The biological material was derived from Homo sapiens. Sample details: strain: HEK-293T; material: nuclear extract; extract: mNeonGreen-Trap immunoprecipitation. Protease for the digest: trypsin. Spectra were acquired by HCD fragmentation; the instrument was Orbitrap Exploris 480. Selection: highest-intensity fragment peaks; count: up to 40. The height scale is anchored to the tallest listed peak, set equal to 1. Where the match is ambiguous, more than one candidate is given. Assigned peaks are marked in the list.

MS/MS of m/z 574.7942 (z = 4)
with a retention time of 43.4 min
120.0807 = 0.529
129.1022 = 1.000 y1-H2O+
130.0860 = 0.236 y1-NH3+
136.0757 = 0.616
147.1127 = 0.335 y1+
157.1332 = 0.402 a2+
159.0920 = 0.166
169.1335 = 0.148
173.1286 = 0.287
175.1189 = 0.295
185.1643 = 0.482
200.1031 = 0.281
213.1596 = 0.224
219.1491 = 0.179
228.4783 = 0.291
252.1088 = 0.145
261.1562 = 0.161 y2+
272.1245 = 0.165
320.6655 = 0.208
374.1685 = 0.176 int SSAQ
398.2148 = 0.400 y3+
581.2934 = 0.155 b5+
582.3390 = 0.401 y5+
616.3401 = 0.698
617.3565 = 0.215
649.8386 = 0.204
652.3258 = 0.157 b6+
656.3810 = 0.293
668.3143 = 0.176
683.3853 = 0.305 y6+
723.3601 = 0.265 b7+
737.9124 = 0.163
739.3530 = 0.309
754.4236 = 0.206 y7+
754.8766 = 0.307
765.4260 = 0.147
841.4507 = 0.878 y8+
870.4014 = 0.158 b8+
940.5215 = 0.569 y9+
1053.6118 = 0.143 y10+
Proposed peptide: ALQHMAAM[Oxidation]SSAQIVSATAIHNK, probability 0.90; alternatively ALQHM[Oxidation]AAMSSAQIVSATAIHNK, probability 0.10
The fragments leave the site open.
PTMs: oxidation on M8; Chemical formula: C96H162N30O31S2; Error: +0.6 ppm; Intensity explained: 48%; Measured neutral mass: 2295.148 Da; Residues whose order the peaks leave open: A1-M5, S9-Q12, A18-I19